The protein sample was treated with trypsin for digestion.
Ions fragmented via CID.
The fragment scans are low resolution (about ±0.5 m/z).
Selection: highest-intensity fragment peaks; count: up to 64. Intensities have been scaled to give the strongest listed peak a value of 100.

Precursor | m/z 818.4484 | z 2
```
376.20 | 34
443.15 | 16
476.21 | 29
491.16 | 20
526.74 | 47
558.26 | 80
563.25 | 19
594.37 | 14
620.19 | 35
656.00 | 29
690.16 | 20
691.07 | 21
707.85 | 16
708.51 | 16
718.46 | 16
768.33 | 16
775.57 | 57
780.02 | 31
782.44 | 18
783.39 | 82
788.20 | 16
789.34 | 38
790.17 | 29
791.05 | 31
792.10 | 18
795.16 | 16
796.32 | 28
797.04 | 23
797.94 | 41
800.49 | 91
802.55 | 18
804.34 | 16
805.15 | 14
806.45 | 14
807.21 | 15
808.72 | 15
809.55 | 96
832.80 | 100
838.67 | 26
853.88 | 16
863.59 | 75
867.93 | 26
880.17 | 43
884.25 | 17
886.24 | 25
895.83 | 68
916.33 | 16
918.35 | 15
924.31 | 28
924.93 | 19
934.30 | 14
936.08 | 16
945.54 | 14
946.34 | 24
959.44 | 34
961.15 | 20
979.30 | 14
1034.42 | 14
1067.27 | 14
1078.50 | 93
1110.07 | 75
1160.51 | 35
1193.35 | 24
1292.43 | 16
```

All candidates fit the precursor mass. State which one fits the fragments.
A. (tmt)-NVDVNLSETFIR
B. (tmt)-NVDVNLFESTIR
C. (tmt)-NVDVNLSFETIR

B fits best. Matched ions (b and y): 7 for A, 9 for B and 7 for C.

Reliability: 98%
Peak identities:
476.21,y(4)
979.30,y(8)
1078.50,y(9)
1193.35,y(10)
1292.43,y(11)
443.15,b(2)
558.26,b(3)
884.25,b(6)
1160.51,b(8)
809.55,parent-H2O^2